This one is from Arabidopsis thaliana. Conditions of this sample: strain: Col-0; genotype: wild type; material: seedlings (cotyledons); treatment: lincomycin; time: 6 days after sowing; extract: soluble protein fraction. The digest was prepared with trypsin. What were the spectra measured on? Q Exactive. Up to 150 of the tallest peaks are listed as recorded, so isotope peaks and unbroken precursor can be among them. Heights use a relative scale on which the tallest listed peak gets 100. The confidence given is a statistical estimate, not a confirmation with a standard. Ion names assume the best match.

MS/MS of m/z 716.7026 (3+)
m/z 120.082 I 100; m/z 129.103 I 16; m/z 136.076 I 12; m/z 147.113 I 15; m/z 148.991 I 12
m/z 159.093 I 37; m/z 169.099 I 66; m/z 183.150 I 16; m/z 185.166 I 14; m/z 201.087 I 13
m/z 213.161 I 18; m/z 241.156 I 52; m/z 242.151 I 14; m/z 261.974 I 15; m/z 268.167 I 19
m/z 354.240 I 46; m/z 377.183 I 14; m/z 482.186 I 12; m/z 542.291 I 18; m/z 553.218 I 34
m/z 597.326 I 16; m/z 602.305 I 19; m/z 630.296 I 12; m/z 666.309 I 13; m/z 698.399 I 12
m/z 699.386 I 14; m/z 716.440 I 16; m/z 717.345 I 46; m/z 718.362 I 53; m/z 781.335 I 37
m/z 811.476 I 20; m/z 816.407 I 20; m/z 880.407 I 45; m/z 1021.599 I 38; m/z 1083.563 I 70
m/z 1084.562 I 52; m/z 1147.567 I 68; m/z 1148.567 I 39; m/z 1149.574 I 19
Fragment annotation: 482.186 -> y3, 553.218 -> y4, 666.309 -> y5, 781.335 -> y6, 880.407 -> y7, 1147.567 -> y10, 241.156 -> b2, 354.240 -> b3, 597.326 -> b5, 816.407 -> y7-64, 1083.563 -> y10-64, 213.161 -> a2, 169.099 -> int. PA, 242.151 -> int. LQ, 268.167 -> int. VPA, 120.082 -> Imm-F, 1084.562 -> y10-64 M+1, 1148.567 -> y10 M+1, 1149.574 -> y10 M+2
Best match: [+27.9949]-VLLQDFTGVPAVVDLAC[+57.0215]M[+15.9949]R
ID confidence: 90%
Mods: formylation on the N-terminus, carbamidomethylation on C17 and oxidation on M18 | Matched intensity: 64% | Cleavages seen: 9 of 18 | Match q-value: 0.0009 | Precursor neutral mass: 2147.086 Da